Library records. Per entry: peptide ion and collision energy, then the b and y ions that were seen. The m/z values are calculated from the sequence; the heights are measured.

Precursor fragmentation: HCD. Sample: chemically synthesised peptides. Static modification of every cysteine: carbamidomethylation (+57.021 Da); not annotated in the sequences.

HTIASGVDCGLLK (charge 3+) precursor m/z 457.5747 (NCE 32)
147.113 = 56 <y(1)>
187.144 = 9 <y(3) 2+>
239.114 = 39 <b(2)>
260.197 = 29 <y(2)>
352.198 = 22 <b(3)>
373.281 = 9 <y(3)>
423.235 = 19 <b(4)>
430.302 = 22 <y(4)>
510.267 = 8 <b(5)>
567.289 = 60 <b(6)>
590.333 = 35 <y(5)>
705.360 = 100 <y(6)>
861.450 = 7 <y(8)>

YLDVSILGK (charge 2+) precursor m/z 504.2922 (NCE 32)
147.113 = 3 <y(1)>
204.134 = 19 <y(2)>
277.155 = 18 <b(2)>
308.705 = 1 <y(6) 2+>
317.218 = 33 <y(3)>
392.182 = 14 <b(3)>
422.761 = 1 <y(8) 2+>
430.302 = 8 <y(4)>
491.250 = 1 <b(4)>
517.334 = 22 <y(5)>
578.282 = 1 <b(5)>
616.403 = 19 <y(6)>
731.430 = 100 <y(7)>
844.514 = 24 <y(8)>

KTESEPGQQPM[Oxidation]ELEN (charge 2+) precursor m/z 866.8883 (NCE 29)
133.061 = 9 <y(1)>
230.150 = 3 <b(2)>
262.103 = 14 <y(2)>
359.193 = 6 <b(3)>
375.187 = 6 <y(3)>
446.225 = 6 <b(4)>
493.233 = 3 <b(9) 2+>
504.230 = 2 <y(4)>
541.759 = 2 <b(10) 2+>
575.267 = 81 <b(5)>
615.277 = 10 <b(11) 2+>
651.265 = 2 <y(5)>
672.320 = 6 <b(6)>
679.798 = 21 <b(12) 2+>
729.341 = 5 <b(7)>
736.340 = 13 <b(13) 2+>
748.318 = 71 <y(6)>
800.862 = 8 <b(14) 2+>
857.400 = 36 <b(8)>
876.377 = 9 <y(7)>
985.458 = 100 <b(9)>
1082.511 = 2 <b(10)>
1158.510 = 38 <y(10)>
1229.547 = 5 <b(11)>
1358.589 = 8 <b(12)>
1471.673 = 5 <b(13)>

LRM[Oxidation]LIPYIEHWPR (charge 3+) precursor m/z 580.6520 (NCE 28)
175.119 = 24 <y(1)>
272.172 = 41 <y(2)>
298.159 = 51 <y(4) 2+>
322.202 = 7 <b(5) 2+>
362.680 = 17 <y(5) 2+>
370.728 = 41 <b(6) 2+>
417.228 = 6 <b(3)>
419.222 = 20 <y(6) 2+>
452.260 = 26 <b(7) 2+>
458.251 = 65 <y(3)>
508.802 = 7 <b(8) 2+>
530.312 = 45 <b(4)>
549.280 = 88 <y(8) 2+>
573.323 = 6 <b(9) 2+>
595.310 = 78 <y(4)>
641.852 = 26 <b(10) 2+>
643.396 = 100 <b(5)>
724.353 = 89 <y(5)>
837.437 = 50 <y(6)>
903.512 = 61 <b(7)>
1000.500 = 16 <y(7)>
1097.553 = 71 <y(8)>
1145.639 = 27 <b(9)>

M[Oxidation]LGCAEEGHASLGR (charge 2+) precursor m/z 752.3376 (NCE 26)
175.119 = 10 <y(1)>
232.140 = 39 <y(2)>
261.127 = 59 <b(2)>
318.148 = 10 <b(3)>
345.224 = 14 <y(3)>
432.257 = 54 <y(4)>
478.179 = 12 <b(4)>
503.294 = 40 <y(5)>
549.216 = 11 <b(5)>
622.278 = 94 <y(12) 2+>
640.353 = 12 <y(6)>
678.820 = 14 <y(13) 2+>
697.374 = 72 <y(7)>
807.301 = 8 <b(7)>
826.417 = 75 <y(8)>
955.459 = 81 <y(9)>
1001.382 = 13 <b(9)>
1026.496 = 72 <y(10)>
1072.419 = 28 <b(10)>
1186.527 = 37 <y(11)>
1243.548 = 100 <y(12)>

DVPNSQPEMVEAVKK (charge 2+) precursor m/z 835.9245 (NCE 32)
147.113 = 6 <y(1)>
215.103 = 4 <b(2)>
275.208 = 15 <y(2)>
374.276 = 3 <y(3)>
426.198 = 1 <b(4)>
445.313 = 9 <y(4)>
513.230 = 3 <b(5)>
515.784 = 5 <y(9) 2+>
574.356 = 7 <y(5)>
641.289 = 2 <b(6)>
673.424 = 5 <y(6)>
680.350 = 4 <y(12) 2+>
728.877 = 91 <y(13) 2+>
778.411 = 2 <y(14) 2+>
804.465 = 5 <y(7)>
933.507 = 3 <y(8)>
998.425 = 1 <b(9)>
1030.560 = 100 <y(9)>
1158.619 = 6 <y(10)>
1245.651 = 18 <y(11)>
1359.694 = 6 <y(12)>
1456.746 = 7 <y(13)>

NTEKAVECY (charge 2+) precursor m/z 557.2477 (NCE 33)
182.081 = 100 <y(1)>
216.098 = 44 <b(2)>
342.112 = 93 <y(2)>
345.140 = 8 <b(3)>
386.695 = 8 <b(7) 2+>
471.154 = 7 <y(3)>
473.235 = 11 <b(4)>
544.273 = 41 <b(5)>
641.260 = 3 <y(5)>
643.341 = 35 <b(6)>
769.355 = 21 <y(6)>
772.384 = 39 <b(7)>
898.398 = 25 <y(7)>
932.414 = 8 <b(8)>
999.445 = 5 <y(8)>

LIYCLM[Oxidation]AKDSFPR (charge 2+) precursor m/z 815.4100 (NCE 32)
175.119 = 44 <y(1)>
227.175 = 100 <b(2)>
272.172 = 29 <y(2)>
506.272 = 93 <y(4)>
550.269 = 37 <b(4)>
620.794 = 76 <y(10) 2+>
621.299 = 51 <y(5)>
702.326 = 89 <y(11) 2+>
749.394 = 61 <y(6)>
758.868 = 39 <y(12) 2+>
820.431 = 68 <y(7)>
967.467 = 44 <y(8)>
1080.551 = 50 <y(9)>
1240.581 = 64 <y(10)>

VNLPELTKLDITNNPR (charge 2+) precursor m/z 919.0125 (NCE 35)
175.119 = 4 <y(1)>
214.119 = 100 <b(2)>
272.172 = 15 <y(2)>
327.203 = 14 <b(3)>
386.215 = 5 <y(3)>
424.255 = 1 <b(4)>
500.258 = 6 <y(4)>
535.801 = 4 <y(9) 2+>
553.298 = 5 <b(5)>
586.325 = 4 <y(10) 2+>
601.305 = 16 <y(5)>
642.867 = 7 <y(11) 2+>
666.382 = 3 <b(6)>
707.388 = 4 <y(12) 2+>
714.389 = 42 <y(6)>
755.915 = 60 <y(13) 2+>
767.430 = 2 <b(7)>
812.457 = 12 <y(14) 2+>
829.416 = 38 <y(7)>
869.478 = 3 <y(15) 2+>
895.525 = 1 <b(8)>
942.500 = 48 <y(8)>
1008.609 = 2 <b(9)>
1070.595 = 28 <y(9)>
1123.636 = 2 <b(10)>
1171.643 = 40 <y(10)>
1236.720 = 1 <b(11)>
1284.727 = 17 <y(11)>
1413.770 = 9 <y(12)>
1451.810 = 1 <b(13)>
1510.822 = 51 <y(13)>
1623.906 = 2 <y(14)>

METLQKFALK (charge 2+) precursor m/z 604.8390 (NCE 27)
147.113 = 42 <y(1)>
260.197 = 10 <y(2)>
261.090 = 55 <b(2)>
362.138 = 27 <b(3)>
474.797 = 100 <y(8) 2+>
478.302 = 14 <y(4)>
539.319 = 34 <y(9) 2+>
606.397 = 12 <y(5)>
734.456 = 39 <y(6)>
847.540 = 26 <y(7)>
948.588 = 78 <y(8)>
1062.565 = 14 <b(9)>

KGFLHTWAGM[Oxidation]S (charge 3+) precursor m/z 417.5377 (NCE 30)
106.050 = 82 <y(1)>
186.124 = 2 <b(2)>
253.085 = 4 <y(2)>
292.171 = 9 <b(5) 2+>
333.192 = 4 <b(3)>
342.695 = 5 <b(6) 2+>
435.735 = 13 <b(7) 2+>
446.276 = 10 <b(4)>
471.253 = 29 <b(8) 2+>
499.764 = 100 <b(9) 2+>
573.282 = 2 <b(10) 2+>
583.335 = 12 <b(5)>
684.383 = 13 <b(6)>
870.462 = 8 <b(7)>
998.521 = 6 <b(9)>

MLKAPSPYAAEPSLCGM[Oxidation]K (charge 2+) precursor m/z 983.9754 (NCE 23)
245.132 = 4 <b(2)>
351.170 = 6 <y(3)>
373.227 = 23 <b(3)>
444.264 = 100 <b(4)>
628.349 = 15 <b(6)>
762.347 = 8 <y(14) 2+>
797.866 = 35 <y(15) 2+>
808.369 = 43 <y(7)>
861.913 = 52 <y(16) 2+>
888.465 = 5 <b(8)>
910.923 = 6 <b(17) 2+>
937.412 = 8 <y(8)>
959.502 = 6 <b(9)>
1008.449 = 14 <y(9)>
1030.539 = 5 <b(10)>
1079.486 = 7 <y(10)>
1159.582 = 40 <b(11)>
1339.602 = 21 <y(12)>
1523.687 = 67 <y(14)>
1594.724 = 8 <y(15)>

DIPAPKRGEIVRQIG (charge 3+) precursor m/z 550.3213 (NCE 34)
189.123 = 1 <y(2)>
229.118 = 4 <b(2)>
317.182 = 1 <y(3)>
326.171 = 1 <b(3)>
436.253 = 1 <y(8) 2+>
473.283 = 1 <y(4)>
514.304 = 1 <y(9) 2+>
572.352 = 1 <y(5)>
578.352 = 2 <y(10) 2+>
626.878 = 66 <y(11) 2+>
662.396 = 21 <y(12) 2+>
685.436 = 1 <y(6)>
710.923 = 100 <y(13) 2+>
871.500 = 1 <y(8)>

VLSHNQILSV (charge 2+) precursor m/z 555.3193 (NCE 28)
118.086 = 15 <y(1)>
205.118 = 94 <y(2)>
213.160 = 6 <b(2)>
300.192 = 6 <b(3)>
318.202 = 8 <y(3)>
340.180 = 13 <b(6) 2+>
396.722 = 15 <b(7) 2+>
437.251 = 3 <b(4)>
453.264 = 3 <b(8) 2+>
496.780 = 9 <b(9) 2+>
551.294 = 7 <b(5)>
679.352 = 53 <b(6)>
792.436 = 100 <b(7)>
897.479 = 5 <y(8)>
905.520 = 59 <b(8)>
992.552 = 8 <b(9)>
1010.563 = 1 <y(9)>